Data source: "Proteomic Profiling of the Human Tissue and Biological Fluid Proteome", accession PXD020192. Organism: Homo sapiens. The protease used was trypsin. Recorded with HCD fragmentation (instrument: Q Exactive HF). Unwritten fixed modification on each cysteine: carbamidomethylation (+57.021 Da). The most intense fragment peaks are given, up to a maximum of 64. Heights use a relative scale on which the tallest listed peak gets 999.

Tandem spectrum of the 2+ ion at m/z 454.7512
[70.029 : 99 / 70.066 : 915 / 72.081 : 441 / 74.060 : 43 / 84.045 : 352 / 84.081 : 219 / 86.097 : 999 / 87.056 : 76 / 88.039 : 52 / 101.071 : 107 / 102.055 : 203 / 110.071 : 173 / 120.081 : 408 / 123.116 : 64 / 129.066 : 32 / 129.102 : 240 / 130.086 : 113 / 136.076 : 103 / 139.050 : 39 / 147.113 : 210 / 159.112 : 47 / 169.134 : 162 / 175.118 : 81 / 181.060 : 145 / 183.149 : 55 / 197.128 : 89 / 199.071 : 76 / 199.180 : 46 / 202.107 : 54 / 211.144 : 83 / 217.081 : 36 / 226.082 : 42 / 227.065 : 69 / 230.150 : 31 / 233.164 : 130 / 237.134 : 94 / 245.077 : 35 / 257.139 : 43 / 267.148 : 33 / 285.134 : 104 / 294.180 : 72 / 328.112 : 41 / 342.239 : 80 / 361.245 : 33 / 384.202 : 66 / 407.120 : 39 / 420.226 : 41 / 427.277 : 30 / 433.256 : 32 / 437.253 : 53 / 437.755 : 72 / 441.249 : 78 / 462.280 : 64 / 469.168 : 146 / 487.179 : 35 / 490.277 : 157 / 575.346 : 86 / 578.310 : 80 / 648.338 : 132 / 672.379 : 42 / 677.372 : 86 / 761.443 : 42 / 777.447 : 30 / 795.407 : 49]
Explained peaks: immonium K-17 84.08, immonium L/I 86.10, immonium D 88.04, immonium F 120.08, y1-18 129.10, y1-17 130.09, y1 147.11, a2 233.16, y3 420.23, y5 648.34, y6 795.41
Candidates, best first: {"LFLDCLK": 0.95}
Molecular formula: C42H69N9O11S
Calculated monoisotopic mass: 907.4837 Da
Bonds covered: 4 of 6
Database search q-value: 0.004
Source protein: Protein zer-1 homolog (ZER1, Q7Z7L7)
Location: 573-579
Measured neutral mass: 907.488 Da